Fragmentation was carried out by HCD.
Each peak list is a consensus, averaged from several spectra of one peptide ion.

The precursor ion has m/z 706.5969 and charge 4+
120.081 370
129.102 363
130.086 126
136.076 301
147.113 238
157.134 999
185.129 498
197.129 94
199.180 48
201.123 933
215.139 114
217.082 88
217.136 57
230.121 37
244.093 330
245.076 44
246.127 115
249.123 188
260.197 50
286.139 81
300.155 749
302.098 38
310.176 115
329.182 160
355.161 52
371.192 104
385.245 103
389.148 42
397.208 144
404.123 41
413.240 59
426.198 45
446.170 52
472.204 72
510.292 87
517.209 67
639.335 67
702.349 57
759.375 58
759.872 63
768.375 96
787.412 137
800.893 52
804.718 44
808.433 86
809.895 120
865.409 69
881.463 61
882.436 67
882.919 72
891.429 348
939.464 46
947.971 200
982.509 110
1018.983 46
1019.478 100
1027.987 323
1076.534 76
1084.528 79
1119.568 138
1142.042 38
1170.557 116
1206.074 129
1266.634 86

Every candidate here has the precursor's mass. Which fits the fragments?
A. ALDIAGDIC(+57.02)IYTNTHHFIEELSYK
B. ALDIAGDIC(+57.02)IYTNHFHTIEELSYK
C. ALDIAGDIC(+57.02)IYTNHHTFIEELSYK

B, sequence ALDIAGDIC(+57.02)IYTNHFHTIEELSYK.

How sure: 0.99
Identified fragments: imm F at 120.081; y1-H2O at 129.102; y1-NH3 at 130.086; imm Y at 136.076; y1 at 147.113; a2 at 157.134; b2 at 185.129; internal-TI-H2O at 197.129; internal-LS at 201.123; internal-TI at 215.139; internal-AGD at 244.093; internal-GDI at 286.139; b3 at 300.155; y2 at 310.176; a4 at 385.245; internal-DIC(+57.02) at 389.148; y3 at 397.208; b4 at 413.240; internal-GDIC(+57.02) at 446.170; y4 at 510.292; y5 at 639.335; y11 2+ at 702.349; y12 2+ at 759.375; y12 2+ M+1 at 759.872; y6 at 768.375; y13-H2O 2+ at 800.893; y13 2+ at 809.895; y7 at 881.463; y14-NH3 2+ at 882.919; y14 2+ at 891.429; y15-NH3 2+ at 939.464; y15 2+ at 947.971; y8 at 982.509; y16-H2O 2+ at 1018.983; y16-H2O 2+ M+1 at 1019.478; y16 2+ at 1027.987; y17 2+ at 1084.528; y9 at 1119.568; y18 2+ at 1142.042; y19 2+ at 1170.557; y20 2+ at 1206.074; y10 at 1266.634